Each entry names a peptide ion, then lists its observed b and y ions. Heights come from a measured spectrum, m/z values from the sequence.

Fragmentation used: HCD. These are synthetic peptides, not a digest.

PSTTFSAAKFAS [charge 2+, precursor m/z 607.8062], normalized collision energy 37
106.050	12	y1
177.087	16	y2
185.092	100	b2
286.140	22	b3
324.155	10	y3
341.182	4	y7++
387.187	19	b4
446.232	4	b9++
452.250	54	y4
519.766	3	b10++
523.287	25	y5
534.256	9	b5
594.325	15	y6
621.288	9	b6
681.357	24	y7
692.325	10	b7
763.362	14	b8
828.425	13	y8
891.457	9	b9
929.473	8	y9
1030.520	6	y10
1038.526	2	b10
1117.552	9	y11

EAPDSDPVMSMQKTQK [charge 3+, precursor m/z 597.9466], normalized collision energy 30
147.113	18	y1
201.087	6	b2
275.171	3	y2
376.219	14	y3
425.726	12	y7++
491.246	17	y8++
504.314	12	y4
589.307	100	y10++
632.373	5	y5
646.820	17	y11++
690.336	37	y12++
747.850	55	y13++
763.413	15	y6
796.376	61	y14++
850.445	59	y7
981.486	43	y8
1177.607	26	y10

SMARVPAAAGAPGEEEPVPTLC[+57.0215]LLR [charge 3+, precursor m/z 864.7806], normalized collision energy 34
175.119	30	y1
392.710	11	b8++
401.287	5	y3
428.229	10	b9++
436.755	10	y7++
446.218	5	b4
456.740	15	b10++
545.286	7	b5
561.318	8	y4
674.402	9	y5
713.376	7	b7
775.449	14	y6
784.413	15	b8
805.416	7	y14++
855.451	11	b9
872.502	91	y7
912.472	19	b10
983.509	74	b11
1068.623	100	y9
1197.666	14	y10
1326.709	14	y11
1609.825	9	y14

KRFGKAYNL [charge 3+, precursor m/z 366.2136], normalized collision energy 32
132.102	100	y1
246.145	2	y2
285.203	14	b2
309.198	23	b5++
344.716	42	b6++
426.248	53	b7++
483.269	19	b8++
489.293	73	b4
617.388	61	b5
688.425	46	b6
851.489	18	b7

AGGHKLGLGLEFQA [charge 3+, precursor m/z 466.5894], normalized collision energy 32
129.066	10	b2
218.114	5	y2
323.146	10	b4
367.719	4	b8++
396.230	14	b9++
451.241	7	b5
452.772	36	b10++
517.293	100	b11++
564.325	9	b6
590.827	21	b12++
621.347	7	b7
734.431	15	b8
791.452	19	b9
904.536	19	b10
1033.579	25	b11
1180.647	3	b12